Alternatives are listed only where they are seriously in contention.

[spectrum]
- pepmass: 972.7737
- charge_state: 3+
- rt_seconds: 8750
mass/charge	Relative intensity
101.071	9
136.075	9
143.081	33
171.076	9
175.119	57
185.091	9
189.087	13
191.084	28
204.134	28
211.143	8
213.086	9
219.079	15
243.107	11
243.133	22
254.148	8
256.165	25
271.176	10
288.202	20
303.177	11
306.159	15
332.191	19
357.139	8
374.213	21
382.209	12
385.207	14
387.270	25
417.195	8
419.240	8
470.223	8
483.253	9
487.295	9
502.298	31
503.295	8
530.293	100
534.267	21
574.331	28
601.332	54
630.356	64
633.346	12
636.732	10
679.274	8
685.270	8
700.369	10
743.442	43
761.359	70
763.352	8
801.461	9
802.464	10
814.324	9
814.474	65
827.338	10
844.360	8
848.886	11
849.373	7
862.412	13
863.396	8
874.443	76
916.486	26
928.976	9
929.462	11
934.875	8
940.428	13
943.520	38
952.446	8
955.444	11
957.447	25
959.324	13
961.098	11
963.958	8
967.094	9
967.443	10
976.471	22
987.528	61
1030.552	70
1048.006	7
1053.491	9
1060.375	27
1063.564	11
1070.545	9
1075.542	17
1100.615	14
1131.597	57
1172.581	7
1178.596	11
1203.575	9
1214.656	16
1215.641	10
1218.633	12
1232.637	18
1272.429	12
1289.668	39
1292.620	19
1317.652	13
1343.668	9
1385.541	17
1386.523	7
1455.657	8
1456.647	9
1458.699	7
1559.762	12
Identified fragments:
175.119 y1+ +R
288.202 y2+ +I
387.270 y3+ +V
502.298 y4+ +D
630.356 y5+ +Q
743.442 y6+ +I
814.474 y7+ +A
943.520 y8+ +E
1030.552 y9+ +S
1131.597 y10+ +T
1232.637 y11+ +T
1289.668 y12+ +G
928.976 y18++
219.079 b2+ +SM
959.324 b8+
1060.375 b9+ +T
636.732 b11++ +PD
1385.541 b12+ +I
814.324 b15++ +GGQ
271.176 y2-NH3+
700.369 y13-H2O++
934.875 b18-H2O++
191.084 a2+
967.094 precursor-NH3+++
243.107 int GGQ
101.071 imm. Q
Interpretation: SMDNENMHTPDIGGQGTTSEAIQDVIR (99%)
Modifications: none
Theoretical neutral mass: 2915.3025 Da
Error: -1.1 ppm
Share of listed intensity explained: 37%
Cleavages seen: 17 of 26
Source protein: Isocitrate dehydrogenase [NAD] subunit gamma, mitochondrial (IDH3G, P51553)
Protein positions: 355-381
Observed mass: 2915.299 Da
Order not fixed by the main ion series: S1-M2, D3-H8, P10-D11, G13-Q15

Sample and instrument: Sample from Homo sapiens. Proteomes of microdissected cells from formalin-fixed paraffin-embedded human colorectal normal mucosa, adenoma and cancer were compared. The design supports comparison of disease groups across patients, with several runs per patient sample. Recorded for this sample: material: colorectal tissue, microdissected cells (FFPE); clinical group: adenoma. Fragmentation method: HCD.